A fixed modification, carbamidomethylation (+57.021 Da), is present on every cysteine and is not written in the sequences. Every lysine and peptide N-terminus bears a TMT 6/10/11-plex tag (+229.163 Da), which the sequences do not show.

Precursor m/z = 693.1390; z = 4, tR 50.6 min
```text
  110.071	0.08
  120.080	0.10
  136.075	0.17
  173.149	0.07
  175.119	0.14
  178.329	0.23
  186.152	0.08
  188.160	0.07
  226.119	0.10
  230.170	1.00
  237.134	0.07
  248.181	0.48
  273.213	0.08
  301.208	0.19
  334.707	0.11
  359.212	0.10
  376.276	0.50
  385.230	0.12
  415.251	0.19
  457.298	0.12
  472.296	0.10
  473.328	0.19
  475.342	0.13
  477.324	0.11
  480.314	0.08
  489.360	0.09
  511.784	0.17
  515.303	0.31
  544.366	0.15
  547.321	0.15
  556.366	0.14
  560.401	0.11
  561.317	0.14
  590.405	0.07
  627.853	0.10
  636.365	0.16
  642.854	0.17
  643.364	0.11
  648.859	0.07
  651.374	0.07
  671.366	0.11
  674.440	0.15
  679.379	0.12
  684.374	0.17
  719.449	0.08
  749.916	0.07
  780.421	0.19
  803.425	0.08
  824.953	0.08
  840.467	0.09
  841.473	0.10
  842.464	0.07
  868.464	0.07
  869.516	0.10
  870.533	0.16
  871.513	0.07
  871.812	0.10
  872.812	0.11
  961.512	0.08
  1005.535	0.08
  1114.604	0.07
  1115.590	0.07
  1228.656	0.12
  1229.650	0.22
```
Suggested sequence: GQPREPQVYTLPPSRDELTK
Probability correct: 99%
PTMs: only the fixed ones | Formula: C117[13C]8H203N31[15N]2O37 | Calculated monoisotopic mass: 2768.5227 Da | Bond coverage: 10 of 19 | Precursor neutral mass: 2768.527 Da
Peak annotations: 136.075 imm. Y, 230.170 whole tag, 334.707 b4^2, 376.276 y1, 415.251 b2, 477.324 y2, 511.784 b7^2, 561.317 b8^2, 590.405 y3, 627.853 y9-NH3^2, 636.365 y9^2, 642.854 b9^2, 651.374 b4-NH3, 684.374 b16^3, 719.449 y4, 749.916 b11^2, 780.421 b5-NH3, 824.953 y12^2, 1005.535 b7-NH3

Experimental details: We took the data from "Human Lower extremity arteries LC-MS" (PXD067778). The sample material stems from Homo sapiens. The sample: material: lower extremity artery. Protease: trypsin. Recorded with HCD fragmentation (instrument: TripleTOF 5600).